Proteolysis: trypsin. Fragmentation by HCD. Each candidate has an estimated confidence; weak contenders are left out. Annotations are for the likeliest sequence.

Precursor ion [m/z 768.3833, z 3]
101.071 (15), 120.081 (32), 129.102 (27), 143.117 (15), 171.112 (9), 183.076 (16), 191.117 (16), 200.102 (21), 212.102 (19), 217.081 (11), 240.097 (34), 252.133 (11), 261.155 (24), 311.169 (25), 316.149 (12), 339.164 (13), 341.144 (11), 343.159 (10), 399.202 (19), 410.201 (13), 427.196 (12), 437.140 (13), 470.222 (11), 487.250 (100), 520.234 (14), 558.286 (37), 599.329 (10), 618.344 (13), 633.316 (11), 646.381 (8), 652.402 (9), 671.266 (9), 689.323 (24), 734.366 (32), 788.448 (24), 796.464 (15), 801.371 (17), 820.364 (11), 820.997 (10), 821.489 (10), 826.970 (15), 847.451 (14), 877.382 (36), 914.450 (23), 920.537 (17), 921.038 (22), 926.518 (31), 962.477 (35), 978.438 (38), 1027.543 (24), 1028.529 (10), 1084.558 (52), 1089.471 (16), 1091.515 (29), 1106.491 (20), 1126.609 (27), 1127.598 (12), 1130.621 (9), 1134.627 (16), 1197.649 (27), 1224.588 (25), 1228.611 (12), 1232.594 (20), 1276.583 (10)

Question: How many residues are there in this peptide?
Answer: Number of residues: 22.

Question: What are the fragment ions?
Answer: 261.155 [y2+ +NK], 487.250 [y4+ +PE], 689.323 [y6+ +MA], 820.364 [y7+ +M], 877.382 [y8+ +G], 978.438 [y9+ +T], 1106.491 [y10+ +Q], 1276.583 [y12+ +GI], 558.286 [b6+], 801.371 [b8+ +QD], 914.450 [b9+ +L], 1027.543 [b10+ +L], 1084.558 [b11+ +G], 1197.649 [b12+ +I], 599.329 [b12++], 129.102 [y1-H2O+], 470.222 [y4-NH3+], 1089.471 [y10-NH3+], 341.144 [internal-PEN], 343.159 [internal-SPGT], 101.071 [immonium Q]

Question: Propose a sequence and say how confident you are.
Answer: KSSPGTQDLLGIQTGMMAPENK
Confidence: near certain, 99%

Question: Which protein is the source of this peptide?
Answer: Centrosomal protein of 170 kDa (CEP170, Q5SW79), residues 311 to 332.

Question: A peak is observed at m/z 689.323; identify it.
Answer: m/z 689.323 corresponds to y6+, i.e. the last 6 residues (MAPENK), charge 1+.